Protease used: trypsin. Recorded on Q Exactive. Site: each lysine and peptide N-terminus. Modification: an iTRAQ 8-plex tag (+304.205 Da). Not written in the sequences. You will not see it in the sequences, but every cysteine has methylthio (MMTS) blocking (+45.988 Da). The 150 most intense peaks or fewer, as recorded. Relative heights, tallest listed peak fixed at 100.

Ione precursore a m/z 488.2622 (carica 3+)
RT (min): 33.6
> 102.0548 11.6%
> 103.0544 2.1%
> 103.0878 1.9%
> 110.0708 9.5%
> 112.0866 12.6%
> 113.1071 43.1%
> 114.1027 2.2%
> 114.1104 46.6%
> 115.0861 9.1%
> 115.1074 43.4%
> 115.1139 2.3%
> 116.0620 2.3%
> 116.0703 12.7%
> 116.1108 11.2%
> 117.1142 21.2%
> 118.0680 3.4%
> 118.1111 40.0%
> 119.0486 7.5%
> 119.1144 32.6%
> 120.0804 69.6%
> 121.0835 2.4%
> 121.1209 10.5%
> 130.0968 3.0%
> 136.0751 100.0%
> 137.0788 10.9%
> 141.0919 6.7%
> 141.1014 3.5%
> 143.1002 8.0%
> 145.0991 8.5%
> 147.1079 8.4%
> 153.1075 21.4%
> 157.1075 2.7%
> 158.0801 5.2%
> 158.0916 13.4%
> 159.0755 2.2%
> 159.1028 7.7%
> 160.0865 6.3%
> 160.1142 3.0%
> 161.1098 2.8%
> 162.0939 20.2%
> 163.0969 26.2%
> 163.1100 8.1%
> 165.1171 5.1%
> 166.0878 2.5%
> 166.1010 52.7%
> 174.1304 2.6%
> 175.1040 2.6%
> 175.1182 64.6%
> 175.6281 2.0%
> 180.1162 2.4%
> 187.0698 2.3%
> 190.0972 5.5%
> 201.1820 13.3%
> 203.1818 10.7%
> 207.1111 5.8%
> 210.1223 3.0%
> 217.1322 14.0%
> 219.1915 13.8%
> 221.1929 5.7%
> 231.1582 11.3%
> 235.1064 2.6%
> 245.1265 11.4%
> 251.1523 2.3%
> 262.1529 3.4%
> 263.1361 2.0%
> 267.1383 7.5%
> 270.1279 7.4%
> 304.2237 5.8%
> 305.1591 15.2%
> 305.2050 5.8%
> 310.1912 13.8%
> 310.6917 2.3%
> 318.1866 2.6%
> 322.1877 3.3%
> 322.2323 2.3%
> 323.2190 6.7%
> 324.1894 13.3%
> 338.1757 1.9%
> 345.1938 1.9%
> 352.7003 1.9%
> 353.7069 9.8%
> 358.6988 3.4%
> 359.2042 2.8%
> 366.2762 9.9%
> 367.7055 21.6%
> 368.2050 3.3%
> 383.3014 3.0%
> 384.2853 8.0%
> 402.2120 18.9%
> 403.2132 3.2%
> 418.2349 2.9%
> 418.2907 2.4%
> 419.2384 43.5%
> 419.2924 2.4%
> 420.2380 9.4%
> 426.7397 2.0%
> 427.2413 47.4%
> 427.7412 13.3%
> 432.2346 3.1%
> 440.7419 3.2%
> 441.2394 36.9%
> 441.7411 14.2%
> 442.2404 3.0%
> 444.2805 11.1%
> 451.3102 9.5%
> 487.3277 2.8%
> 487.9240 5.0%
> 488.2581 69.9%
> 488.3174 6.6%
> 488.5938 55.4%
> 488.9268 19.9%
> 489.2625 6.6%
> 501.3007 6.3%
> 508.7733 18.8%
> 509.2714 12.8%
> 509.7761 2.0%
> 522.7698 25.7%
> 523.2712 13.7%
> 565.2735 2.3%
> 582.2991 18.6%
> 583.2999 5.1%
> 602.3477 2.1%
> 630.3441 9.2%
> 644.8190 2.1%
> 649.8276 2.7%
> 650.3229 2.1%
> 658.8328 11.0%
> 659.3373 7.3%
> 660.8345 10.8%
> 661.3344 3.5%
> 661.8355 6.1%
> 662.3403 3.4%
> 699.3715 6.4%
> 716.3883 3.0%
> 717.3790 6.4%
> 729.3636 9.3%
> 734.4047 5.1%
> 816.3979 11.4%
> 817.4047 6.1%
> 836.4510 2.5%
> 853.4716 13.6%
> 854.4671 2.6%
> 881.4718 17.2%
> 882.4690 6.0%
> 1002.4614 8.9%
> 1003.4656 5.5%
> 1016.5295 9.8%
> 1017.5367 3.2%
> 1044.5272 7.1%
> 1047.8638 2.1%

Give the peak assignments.
175.12 (y1 +R) | 322.19 (y2 +F) | 419.24 (y3 +P) | 210.12 (y3(2+)) | 582.30 (y4 +Y) | 729.36 (y5 +F) | 816.40 (y6 +S) | 1002.46 (y8 +GE) | 231.16 (b1(2+) +R) | 324.19 (b3(2+) +GE) | 734.40 (b4 +S) | 367.71 (b4(2+)) | 881.47 (b5 +F) | 441.24 (b5(2+)) | 1044.53 (b6 +Y) | 522.77 (b6(2+)) | 157.11 (y1-18) | 158.09 (y1-17) | 305.16 (y2-17) | 402.21 (y3-17) | 565.27 (y4-17) | 501.30 (b2-17) | 630.34 (b3-17) | 716.39 (b4-18) | 717.38 (b4-17) | 358.70 (b4-18(2+)) | 432.23 (b5-18(2+)) | 853.47 (a5) | 488.26 (parent(3+)) | 159.08 (internal GE-28) | 187.07 (internal GE) | 207.11 (internal SF-28) | 217.13 (internal PF-28) | 235.11 (internal SF) | 245.13 (internal PF) | 102.05 (immonium E) | 112.09 (immonium R-17) | 136.08 (immonium Y) | 113.11 (tag reporter) | 114.10 (tag reporter) | 114.11 (tag reporter) | 115.11 (tag reporter) | 115.11 (tag reporter) | 116.11 (tag reporter) | 117.11 (tag reporter) | 118.11 (tag reporter) | 119.11 (tag reporter) | 121.12 (tag reporter) | 137.08 (immonium Y M+1) | 359.20 (b4-18(2+) M+1) | 368.21 (b4(2+) M+1) | 403.21 (y3-17 M+1) | 420.24 (y3 M+1) | 441.74 (b5(2+) M+1) | 442.24 (b5(2+) M+2) | 488.59 (parent(3+) M+1) | 488.93 (parent(3+) M+2) | 489.26 (parent(3+) M+3) | 523.27 (b6(2+) M+1) | 583.30 (y4 M+1) | 817.40 (y6 M+1) | 882.47 (b5 M+1) | 1003.47 (y8 M+1)

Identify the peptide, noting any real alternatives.
RGESFYPFR (very high, 99%)

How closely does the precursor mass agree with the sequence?
A theoretical m/z of 488.2630 puts the error at -1.6 ppm.

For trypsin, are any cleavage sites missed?
Missed cleavage count: 1; located after R1.